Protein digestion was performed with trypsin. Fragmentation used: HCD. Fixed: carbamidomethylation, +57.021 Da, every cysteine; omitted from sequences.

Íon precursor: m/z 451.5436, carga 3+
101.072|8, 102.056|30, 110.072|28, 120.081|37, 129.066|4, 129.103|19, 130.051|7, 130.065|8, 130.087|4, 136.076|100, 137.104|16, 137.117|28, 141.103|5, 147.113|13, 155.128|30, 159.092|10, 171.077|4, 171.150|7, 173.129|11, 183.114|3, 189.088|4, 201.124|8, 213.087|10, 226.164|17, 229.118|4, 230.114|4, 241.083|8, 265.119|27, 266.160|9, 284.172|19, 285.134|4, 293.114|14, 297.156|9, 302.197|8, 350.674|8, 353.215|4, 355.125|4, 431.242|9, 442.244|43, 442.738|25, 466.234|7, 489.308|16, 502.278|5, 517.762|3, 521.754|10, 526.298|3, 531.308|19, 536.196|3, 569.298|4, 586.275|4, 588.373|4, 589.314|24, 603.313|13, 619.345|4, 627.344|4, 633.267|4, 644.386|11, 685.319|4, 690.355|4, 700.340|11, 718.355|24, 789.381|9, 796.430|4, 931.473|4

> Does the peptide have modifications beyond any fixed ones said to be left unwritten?
Yes. Modification(s): deamidation on Q2.

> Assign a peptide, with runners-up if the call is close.
YQ(deam)EGGVESAFHK, probability 99%

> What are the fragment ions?
* 102.056 = imm(E)
* 110.072 = imm(H)
* 120.081 = imm(F)
* 129.103 = y1-H2O
* 130.087 = y1-NH3
* 136.076 = imm(Y)
* 147.113 = y1
* 201.124 = internal-VE-CO
* 229.118 = internal-VE
* 265.119 = a2
* 266.160 = y2-H2O
* 284.172 = y2
* 285.134 = internal-FH
* 293.114 = b2
* 350.674 = y6-H2O++
* 431.242 = y3
* 466.234 = y9++
* 502.278 = y4
* 521.754 = y10-H2O++
* 536.196 = b5
* 586.275 = y11-H2O++
* 589.314 = y5
* 700.340 = y6-H2O
* 718.355 = y6
* 931.473 = y9

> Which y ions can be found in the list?
y1, y2, y3, y4, y5, y6 and y9.

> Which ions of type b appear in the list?
b2 and b5.

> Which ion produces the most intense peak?
m/z 136.076 = imm(Y); the immonium ion of tyrosine.